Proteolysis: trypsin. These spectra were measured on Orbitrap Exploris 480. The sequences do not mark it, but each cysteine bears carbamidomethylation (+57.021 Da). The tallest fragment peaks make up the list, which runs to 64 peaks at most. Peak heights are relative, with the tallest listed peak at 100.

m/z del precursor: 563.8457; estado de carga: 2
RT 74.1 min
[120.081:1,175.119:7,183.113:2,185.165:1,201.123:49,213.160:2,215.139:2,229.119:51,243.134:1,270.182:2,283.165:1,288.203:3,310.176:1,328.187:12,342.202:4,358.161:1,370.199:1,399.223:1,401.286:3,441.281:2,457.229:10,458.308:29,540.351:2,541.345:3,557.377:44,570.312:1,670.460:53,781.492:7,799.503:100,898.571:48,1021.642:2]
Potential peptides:
1. DLVEIVGILR - 99%
Mass error: +1.0 ppm
Explained intensity: 97%
Neutral mass: 1125.677 Da
Order taken from the database: D1-L2
Fragment ions:
- y1, 175.12
- internal-LV-CO, 185.17
- a2, 201.12
- internal-LV, 213.16
- internal-EI-CO, 215.14
- b2, 229.12
- internal-EI, 243.13
- internal-IVG, 270.18
- y2, 288.20
- b3-H2O, 310.18
- b3, 328.19
- internal-LVE, 342.20
- internal-EIVG, 399.22
- y3, 401.29
- y4-NH3, 441.28
- b4, 457.23
- y4, 458.31
- y5-NH3, 540.35
- y5, 557.38
- b5, 570.31
- y6, 670.46
- y7-H2O, 781.49
- y7, 799.50
- y8, 898.57